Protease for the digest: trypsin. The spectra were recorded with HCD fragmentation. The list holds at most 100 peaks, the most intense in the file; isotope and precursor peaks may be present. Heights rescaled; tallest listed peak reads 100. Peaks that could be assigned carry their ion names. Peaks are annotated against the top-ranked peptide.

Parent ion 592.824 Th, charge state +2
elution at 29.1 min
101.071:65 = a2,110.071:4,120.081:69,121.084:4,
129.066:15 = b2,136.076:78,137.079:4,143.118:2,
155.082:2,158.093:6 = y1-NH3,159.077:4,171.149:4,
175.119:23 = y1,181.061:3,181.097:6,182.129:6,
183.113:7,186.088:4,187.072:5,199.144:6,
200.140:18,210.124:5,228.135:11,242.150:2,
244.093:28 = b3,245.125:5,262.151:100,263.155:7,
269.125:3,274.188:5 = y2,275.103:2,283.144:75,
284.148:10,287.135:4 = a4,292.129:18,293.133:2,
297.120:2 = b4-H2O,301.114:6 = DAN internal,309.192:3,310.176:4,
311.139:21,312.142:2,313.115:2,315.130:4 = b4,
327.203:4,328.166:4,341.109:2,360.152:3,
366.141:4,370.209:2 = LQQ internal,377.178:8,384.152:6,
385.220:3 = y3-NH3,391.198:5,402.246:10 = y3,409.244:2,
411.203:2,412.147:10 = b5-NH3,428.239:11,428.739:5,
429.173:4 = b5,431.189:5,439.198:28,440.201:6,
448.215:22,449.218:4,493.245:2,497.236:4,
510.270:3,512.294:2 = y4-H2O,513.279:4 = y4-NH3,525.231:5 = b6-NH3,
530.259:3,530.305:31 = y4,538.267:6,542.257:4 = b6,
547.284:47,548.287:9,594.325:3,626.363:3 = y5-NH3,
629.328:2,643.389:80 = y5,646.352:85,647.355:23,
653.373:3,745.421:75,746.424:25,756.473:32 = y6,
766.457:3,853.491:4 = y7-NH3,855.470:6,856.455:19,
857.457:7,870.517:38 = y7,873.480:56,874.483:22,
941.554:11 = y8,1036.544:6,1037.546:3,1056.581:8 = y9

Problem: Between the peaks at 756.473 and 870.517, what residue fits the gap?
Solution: Subtraction gives 114.044, which matches the residue mass of asparagine (N) (114.043).

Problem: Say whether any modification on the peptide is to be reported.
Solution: No, there is none to report.

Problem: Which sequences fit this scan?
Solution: GADANILQQVR [high]

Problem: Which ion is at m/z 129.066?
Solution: m/z 129.066 represents b2, namely the first 2 residues (GA), charge 1+.

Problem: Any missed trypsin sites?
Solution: Zero missed sites.

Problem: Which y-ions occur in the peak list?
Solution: y1, y2, y3, y4, y5, y6, y7, y8 and y9.